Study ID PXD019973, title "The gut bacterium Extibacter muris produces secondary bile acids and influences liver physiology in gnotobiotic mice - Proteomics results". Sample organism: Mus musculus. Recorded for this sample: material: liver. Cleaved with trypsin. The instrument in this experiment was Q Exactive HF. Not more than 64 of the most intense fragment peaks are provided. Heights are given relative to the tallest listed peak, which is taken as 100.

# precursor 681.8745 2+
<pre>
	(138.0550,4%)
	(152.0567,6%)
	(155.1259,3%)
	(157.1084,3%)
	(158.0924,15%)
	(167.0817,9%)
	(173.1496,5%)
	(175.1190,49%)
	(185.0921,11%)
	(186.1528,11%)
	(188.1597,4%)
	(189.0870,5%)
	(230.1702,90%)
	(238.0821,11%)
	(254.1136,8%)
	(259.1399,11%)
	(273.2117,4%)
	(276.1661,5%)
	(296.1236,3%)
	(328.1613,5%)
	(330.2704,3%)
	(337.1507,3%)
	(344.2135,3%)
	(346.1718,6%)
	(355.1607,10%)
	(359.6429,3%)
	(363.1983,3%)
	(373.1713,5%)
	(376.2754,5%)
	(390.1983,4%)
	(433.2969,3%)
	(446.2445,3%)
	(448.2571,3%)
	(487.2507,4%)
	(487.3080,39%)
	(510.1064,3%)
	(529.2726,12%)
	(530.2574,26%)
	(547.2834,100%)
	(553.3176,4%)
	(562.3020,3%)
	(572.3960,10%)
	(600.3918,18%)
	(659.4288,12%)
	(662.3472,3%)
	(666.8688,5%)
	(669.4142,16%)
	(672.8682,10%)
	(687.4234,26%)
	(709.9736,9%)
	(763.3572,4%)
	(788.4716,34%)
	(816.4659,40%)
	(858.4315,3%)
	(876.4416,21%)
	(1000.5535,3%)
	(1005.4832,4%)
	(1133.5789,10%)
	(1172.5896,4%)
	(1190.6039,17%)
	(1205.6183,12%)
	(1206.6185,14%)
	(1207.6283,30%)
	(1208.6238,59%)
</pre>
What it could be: {"K[TMT6plex]ELSEPSSTR": "75%", "[TMT6plex]-KELSEPSSTR": "25%"}
Protein match: Carbamoyl-phosphate synthase [ammonia], mitochondrial (Cps1, Q8C196) | Protein's organism: Mus musculus | Measured neutral mass: 1361.734 Da
Peak annotations for the leading candidate:
157.11 → y_1-H2O
158.09 → y_1-NH3
167.08 → internal-PS-H2O
175.12 → y_1
185.09 → internal-PS
189.09 → internal-ST
230.17 → whole tag
259.14 → y_2-NH3
276.17 → y_2
330.27 → a_1
346.17 → y_3-NH3
363.20 → y_3
373.17 → internal-PSST
448.26 → b_6-H2O^2
487.31 → b_2
529.27 → y_5-H2O
530.26 → y_5-NH3
547.28 → y_5
572.40 → a_3
600.39 → b_3
659.43 → a_4
669.41 → b_4-H2O
672.87 → precursor-H2O^2
687.42 → b_4
763.36 → y_7
788.47 → a_5
816.47 → b_5
858.43 → y_8-H2O
876.44 → y_8
1000.55 → b_7
1005.48 → y_9